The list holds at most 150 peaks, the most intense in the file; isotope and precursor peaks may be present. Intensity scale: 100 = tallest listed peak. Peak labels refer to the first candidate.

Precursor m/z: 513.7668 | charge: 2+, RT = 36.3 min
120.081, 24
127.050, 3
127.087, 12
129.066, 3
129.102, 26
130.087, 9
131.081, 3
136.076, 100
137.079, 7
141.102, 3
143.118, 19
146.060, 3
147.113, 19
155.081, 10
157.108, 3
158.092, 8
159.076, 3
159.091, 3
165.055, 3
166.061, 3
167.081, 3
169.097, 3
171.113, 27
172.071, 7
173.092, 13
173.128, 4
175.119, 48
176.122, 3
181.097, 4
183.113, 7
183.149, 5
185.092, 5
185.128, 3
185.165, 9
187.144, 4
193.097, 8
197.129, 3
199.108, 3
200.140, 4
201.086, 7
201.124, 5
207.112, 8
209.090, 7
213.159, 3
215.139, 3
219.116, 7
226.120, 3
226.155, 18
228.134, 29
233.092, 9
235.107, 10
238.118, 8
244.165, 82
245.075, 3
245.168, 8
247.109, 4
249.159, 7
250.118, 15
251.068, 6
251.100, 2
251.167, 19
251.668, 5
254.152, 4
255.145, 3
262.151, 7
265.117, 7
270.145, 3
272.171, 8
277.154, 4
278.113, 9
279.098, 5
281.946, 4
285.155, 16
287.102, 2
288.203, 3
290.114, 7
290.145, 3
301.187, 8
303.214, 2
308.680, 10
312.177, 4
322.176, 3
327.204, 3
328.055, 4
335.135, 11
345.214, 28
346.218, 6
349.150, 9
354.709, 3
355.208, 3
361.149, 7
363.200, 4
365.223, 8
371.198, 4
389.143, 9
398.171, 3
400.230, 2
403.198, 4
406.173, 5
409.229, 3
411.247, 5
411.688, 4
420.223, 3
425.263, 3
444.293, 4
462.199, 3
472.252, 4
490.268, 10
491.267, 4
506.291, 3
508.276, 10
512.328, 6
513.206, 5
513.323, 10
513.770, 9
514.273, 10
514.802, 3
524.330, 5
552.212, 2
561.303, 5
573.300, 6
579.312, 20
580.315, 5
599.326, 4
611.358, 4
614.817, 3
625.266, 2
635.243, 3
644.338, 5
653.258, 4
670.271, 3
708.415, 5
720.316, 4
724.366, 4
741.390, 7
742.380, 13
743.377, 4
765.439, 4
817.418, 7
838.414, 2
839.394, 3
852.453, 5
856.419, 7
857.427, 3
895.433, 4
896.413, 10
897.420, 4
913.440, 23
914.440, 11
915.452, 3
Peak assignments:
y1 +K	147.113
y2 +P	244.165
y3 +T	345.214
y4 +Y	508.276
y5 +A	579.312
y6 +Y	742.380
y7 +N	856.419
y8 +G	913.440
b2 +LG	171.113
b3 +N	285.155
y1-H2O	129.102
y1-NH3	130.087
y2-H2O	226.155
y3-H2O	327.204
y4-H2O	490.268
y5-H2O	561.303
y6-H2O	724.366
y7-H2O	838.414
y7-NH3	839.394
y8-H2O	895.433
y8-NH3	896.413
a2	143.118
precursor++	513.770
internal GN	172.071
internal TP-H2O	181.097
internal TP	199.108
internal YA-CO	207.112
internal YA	235.107
internal YT-H2O	247.109
internal NY-CO	250.118
internal YT	265.117
internal NY	278.113
internal GNY	335.135
internal NYA	349.150
internal YAY	398.171
internal GNYA	406.173
imm. Y	136.076
imm. Y 13C	137.079
y2 13C	245.168
y3 13C	346.218
y4-H2O 13C	491.267
precursor++ 13C	514.273
y5 13C	580.315
y6 13C	743.377
y7 13C	857.427
y8-NH3 13C	897.420
y8 13C	914.440
Call: LGNYAYTPK
P(correct): 0.99
Molecular formula: C48H71N11O14 | Calculated monoisotopic mass: 1025.5182 Da | Neutral mass: 1025.519 Da

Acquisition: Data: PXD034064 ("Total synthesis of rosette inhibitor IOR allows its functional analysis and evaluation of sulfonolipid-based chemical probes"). Peptides were produced with trypsin as the protease.